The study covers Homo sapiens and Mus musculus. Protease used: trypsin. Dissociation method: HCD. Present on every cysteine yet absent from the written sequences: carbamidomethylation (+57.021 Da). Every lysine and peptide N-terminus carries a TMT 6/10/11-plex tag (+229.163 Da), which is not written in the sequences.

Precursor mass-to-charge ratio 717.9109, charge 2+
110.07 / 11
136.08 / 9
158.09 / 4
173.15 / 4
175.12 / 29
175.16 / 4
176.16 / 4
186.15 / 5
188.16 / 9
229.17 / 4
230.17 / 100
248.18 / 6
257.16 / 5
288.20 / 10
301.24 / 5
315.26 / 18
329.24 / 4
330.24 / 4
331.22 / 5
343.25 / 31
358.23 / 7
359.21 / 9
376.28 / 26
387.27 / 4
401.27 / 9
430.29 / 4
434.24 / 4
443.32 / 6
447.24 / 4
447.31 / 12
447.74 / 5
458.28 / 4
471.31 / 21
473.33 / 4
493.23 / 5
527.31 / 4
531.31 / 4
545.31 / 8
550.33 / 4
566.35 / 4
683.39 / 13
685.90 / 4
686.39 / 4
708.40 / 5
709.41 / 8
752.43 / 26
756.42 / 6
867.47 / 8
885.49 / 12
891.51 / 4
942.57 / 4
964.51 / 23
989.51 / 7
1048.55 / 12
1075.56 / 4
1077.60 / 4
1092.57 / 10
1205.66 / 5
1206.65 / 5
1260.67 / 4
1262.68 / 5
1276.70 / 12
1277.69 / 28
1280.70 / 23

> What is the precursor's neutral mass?
1433.807 Da, where the mass equals 2 times (m/z − 1.00728).

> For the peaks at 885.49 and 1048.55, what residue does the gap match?
The peaks are 163.06 apart, matching tyrosine (Y) with residue mass 163.06.

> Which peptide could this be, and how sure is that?
LQPDTTYIVR
Confidence in the match: near certain, 99%
Could also be: none in contention

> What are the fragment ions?
136.08 is immonium Y, 158.09 is y1-NH3, 175.12 is y1, 230.17 is whole tag, 257.16 is y2-NH3, 315.26 is a1, 343.25 is b1, 387.27 is y3, 443.32 is a2, 471.31 is b2, 550.33 is y4, 683.39 is b4, 752.43 is y6, 885.49 is b6, 964.51 is y8, 1048.55 is b7, 1092.57 is y9